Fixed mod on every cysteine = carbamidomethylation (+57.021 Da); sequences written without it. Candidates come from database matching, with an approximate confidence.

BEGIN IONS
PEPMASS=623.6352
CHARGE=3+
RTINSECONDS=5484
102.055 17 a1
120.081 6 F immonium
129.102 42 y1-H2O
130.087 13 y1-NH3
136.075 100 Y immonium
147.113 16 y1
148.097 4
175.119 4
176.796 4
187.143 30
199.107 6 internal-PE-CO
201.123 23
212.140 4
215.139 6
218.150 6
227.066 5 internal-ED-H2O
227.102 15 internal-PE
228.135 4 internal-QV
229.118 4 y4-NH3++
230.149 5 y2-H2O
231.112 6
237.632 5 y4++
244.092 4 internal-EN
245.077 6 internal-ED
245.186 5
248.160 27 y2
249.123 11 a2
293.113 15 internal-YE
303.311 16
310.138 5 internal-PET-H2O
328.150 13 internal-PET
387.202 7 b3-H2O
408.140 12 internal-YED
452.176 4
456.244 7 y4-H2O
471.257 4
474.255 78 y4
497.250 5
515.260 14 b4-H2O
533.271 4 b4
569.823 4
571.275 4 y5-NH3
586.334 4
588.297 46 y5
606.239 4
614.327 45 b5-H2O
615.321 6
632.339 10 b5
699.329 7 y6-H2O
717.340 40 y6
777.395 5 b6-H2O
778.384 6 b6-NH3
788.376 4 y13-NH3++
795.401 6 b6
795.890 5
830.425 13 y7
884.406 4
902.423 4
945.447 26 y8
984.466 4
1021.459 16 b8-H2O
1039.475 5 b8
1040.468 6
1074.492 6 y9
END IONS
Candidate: EFKQVYEDLENPETK (prob. 99%)
Formula: C83H125N19O30
Theoretical neutral mass: 1867.8840 Da
Mass error: -0.1 ppm
Matched intensity: 81%
Bonds covered: 10 of 14
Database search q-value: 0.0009
Source protein: Hemicentin-2 (Hmcn2, A0A2B4REK5)
Location: 1124-1138
Taxon: Stylophora pistillata
Measured neutral mass: 1867.884 Da
Order not fixed by the main ion series: E1-Q4, P12-E13

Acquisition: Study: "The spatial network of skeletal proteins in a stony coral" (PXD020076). Sample origin: Stylophora pistillata. The sample: material: skeleton (cleaned skeletal powder); treatment: BS3 cross-linking; extract: EDTA-soluble skeletal organic matrix. The peptides result from digestion with trypsin. Analysis was carried out on Q Exactive HF.